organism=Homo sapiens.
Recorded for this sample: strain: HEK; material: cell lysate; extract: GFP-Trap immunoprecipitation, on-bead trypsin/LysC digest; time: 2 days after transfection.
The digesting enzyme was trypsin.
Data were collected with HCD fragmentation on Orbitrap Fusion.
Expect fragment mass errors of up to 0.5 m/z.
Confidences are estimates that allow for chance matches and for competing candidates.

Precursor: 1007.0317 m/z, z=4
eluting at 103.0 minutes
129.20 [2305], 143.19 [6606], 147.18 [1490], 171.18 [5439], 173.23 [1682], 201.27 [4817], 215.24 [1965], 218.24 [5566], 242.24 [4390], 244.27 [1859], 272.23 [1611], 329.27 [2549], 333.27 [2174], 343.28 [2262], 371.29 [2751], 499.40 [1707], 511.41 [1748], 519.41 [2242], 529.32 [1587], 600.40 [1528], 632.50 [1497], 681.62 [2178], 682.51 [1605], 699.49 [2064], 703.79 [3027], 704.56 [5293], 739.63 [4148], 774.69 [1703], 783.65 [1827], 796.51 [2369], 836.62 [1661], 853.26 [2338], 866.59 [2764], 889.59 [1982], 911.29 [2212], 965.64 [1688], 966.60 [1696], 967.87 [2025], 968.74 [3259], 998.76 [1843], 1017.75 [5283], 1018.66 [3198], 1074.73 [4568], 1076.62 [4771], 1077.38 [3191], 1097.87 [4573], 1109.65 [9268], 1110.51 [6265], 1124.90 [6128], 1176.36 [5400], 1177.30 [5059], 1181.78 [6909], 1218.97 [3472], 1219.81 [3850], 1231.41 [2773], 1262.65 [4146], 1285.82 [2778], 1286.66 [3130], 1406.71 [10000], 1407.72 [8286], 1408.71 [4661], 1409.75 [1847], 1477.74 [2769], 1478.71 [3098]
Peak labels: 147.18: y1 +K; 218.24: y2 +A; 333.27: y3 +D; 519.41: y4 +W; 632.50: y5 +L; 889.59: y7 +KE; 1407.72: y11; 704.56: y11^2; 1478.71: y12 +A; 796.51: y13^2 +L; 911.29: y15^2 +DN; 968.74: y16^2 +D; 1074.73: y18^2 +LV; 1124.90: y19^2 +T; 1231.41: y21^2 +VL; 1076.62: y28^3; 1109.65: y29^3 +V; 1176.36: y31^3 +TV; 1285.82: y34^3 +AEQ; 171.18: b2 +GI; 242.24: b3 +A; 371.29: b4 +E; 499.40: b5 +Q; 600.40: b6 +T; 699.49: b7 +V; 129.20: y1-H2O; 143.19: a2; 343.28: a4; 1181.78: y20^2 or y9; 1408.71: y11+i
Leading candidate: GIAEQTVVTLRNPNAVLTLVDDNLAPEYQ(deam)KELWDAK, 0.65; or GIAEQTVVTLRNPNAVLTLVDDNLAPEYQKELWDAK at M+1, 0.25
Source protein: Ras GTPase-activating-like protein IQGAP2 (IQGAP2, Q13576)
Measured neutral mass: 4024.098 Da